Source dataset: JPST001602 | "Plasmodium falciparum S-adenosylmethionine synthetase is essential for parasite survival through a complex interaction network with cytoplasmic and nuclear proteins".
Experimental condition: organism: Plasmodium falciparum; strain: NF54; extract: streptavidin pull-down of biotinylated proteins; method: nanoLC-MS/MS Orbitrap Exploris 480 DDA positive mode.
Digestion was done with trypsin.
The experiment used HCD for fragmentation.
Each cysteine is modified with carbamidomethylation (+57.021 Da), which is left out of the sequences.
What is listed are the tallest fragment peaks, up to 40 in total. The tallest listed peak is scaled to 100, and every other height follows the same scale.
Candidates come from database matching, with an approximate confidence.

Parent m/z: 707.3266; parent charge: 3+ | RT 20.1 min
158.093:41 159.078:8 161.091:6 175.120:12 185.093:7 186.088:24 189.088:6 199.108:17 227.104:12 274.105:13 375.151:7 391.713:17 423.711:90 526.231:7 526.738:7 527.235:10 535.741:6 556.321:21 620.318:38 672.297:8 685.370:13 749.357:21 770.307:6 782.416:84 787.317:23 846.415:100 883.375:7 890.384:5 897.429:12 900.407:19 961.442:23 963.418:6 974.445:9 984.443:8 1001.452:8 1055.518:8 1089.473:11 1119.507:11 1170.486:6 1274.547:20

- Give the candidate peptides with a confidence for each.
  NADNKEDLTSADPEGQIM[+15.9949]R - 99%

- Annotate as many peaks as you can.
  {"175.12": "y1 +R", "620.32": "y5", "749.36": "y6 +E", "846.42": "y7 +P", "423.71": "y7^2", "961.44": "y8 +D", "1119.51": "y10 +SA", "186.09": "b2 +NA", "672.30": "b6", "787.32": "b7 +D", "900.41": "b8 +L", "1001.45": "b9 +T", "1274.55": "b12 +SAD", "556.32": "y5-CH4SO", "782.42": "y7-CH4SO", "391.71": "y7-CH4SO^2", "1055.52": "y10-CH4SO", "526.23": "b5-NH3", "770.31": "b7-NH3", "883.38": "b8-NH3", "984.44": "b9-NH3", "535.74": "b10-H2O^2", "158.09": "a2", "159.08": "internal SA", "161.09": "internal TS-CO", "189.09": "internal TS", "199.11": "internal PE-CO", "227.10": "internal PE", "274.11": "internal SAD", "375.15": "internal TSAD"}

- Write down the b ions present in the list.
  b2, b6, b7, b8, b9 and b12.

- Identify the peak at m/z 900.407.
  At m/z 900.407 the ion is b8, which denotes the first 8 residues (NADNKEDL), charge 1+.